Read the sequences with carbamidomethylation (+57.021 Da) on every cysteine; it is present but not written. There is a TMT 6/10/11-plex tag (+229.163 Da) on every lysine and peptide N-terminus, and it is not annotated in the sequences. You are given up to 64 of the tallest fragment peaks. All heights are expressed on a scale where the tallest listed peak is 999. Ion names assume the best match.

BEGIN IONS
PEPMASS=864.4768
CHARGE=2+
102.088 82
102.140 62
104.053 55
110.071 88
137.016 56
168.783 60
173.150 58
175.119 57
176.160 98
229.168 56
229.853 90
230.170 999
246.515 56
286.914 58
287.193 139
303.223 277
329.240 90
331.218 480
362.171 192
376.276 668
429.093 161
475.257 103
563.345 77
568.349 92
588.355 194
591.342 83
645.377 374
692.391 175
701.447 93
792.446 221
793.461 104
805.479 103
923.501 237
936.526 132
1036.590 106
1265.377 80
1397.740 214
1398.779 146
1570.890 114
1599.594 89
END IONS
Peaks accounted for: 104.053 is immonium M; 230.170 is intact tag; 303.223 is a1; 331.218 is b1; 362.171 is int PYT; 376.276 is y1; 475.257 is int PYTI; 563.345 is a3; 588.355 is y3; 591.342 is b3; 645.377 is y4; 692.391 is b4; 792.446 is y5; 805.479 is b5; 923.501 is y6; 1036.590 is y7; 1397.740 is y10
Possible peptides:
1. TPYTIMFGPDK (very strong)
Chemical formula: C75[13C]8H128N14[15N]2O21S
Matched intensity: 69%
Bond coverage: 8 of 10
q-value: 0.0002
Taxon: Rattus norvegicus

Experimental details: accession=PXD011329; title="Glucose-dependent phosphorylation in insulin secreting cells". Organism of origin: Rattus norvegicus. The proteins underwent trypsin digestion. Instrument | LTQ Orbitrap Elite.